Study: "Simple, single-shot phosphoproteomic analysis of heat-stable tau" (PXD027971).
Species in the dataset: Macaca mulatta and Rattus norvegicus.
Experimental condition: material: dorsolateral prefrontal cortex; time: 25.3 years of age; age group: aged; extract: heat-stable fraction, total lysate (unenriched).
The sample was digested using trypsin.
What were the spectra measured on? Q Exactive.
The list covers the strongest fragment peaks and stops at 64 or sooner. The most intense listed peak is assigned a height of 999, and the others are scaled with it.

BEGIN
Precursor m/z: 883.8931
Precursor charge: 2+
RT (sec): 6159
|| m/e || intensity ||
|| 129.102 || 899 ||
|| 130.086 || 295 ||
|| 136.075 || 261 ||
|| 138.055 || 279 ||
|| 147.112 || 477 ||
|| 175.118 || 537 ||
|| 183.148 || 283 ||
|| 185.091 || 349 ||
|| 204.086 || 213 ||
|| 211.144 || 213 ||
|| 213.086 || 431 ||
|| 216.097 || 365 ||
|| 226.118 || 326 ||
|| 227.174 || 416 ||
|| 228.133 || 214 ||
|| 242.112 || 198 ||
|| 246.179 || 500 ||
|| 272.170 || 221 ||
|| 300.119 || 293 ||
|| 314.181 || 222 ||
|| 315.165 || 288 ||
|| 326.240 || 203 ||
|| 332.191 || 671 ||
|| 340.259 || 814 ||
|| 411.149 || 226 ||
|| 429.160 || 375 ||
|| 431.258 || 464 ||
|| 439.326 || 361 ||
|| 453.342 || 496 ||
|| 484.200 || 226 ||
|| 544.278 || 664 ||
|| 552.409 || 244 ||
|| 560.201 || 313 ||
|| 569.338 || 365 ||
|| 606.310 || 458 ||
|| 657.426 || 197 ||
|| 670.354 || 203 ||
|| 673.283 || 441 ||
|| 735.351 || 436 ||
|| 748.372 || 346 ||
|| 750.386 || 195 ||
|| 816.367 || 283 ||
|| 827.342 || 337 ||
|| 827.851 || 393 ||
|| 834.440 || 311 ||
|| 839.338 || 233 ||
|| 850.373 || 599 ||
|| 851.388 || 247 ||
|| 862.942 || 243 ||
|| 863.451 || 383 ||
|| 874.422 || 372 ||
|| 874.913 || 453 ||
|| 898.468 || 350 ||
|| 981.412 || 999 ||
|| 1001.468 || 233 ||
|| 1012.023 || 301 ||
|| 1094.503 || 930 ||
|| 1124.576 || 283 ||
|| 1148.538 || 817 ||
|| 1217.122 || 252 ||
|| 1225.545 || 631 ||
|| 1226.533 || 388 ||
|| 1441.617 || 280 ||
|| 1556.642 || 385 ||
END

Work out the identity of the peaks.
129.102,y1-H2O
130.086,y1-NH3
147.112,y1
183.148,a2
211.144,b2
246.179,y2
300.119,internal PDS
429.160,internal PDSE
560.201,internal PDSEM
606.310,y6
673.283,b6
735.351,y7
827.342,y15^2+
827.851,y15^2+ M+1
850.373,y8
981.412,y9
1094.503,y10
1225.545,y11
1441.617,y13
1556.642,y14

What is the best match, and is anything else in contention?
IPDSEMLMDEGTSDVK, 99%

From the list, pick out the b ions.
b2 and b6.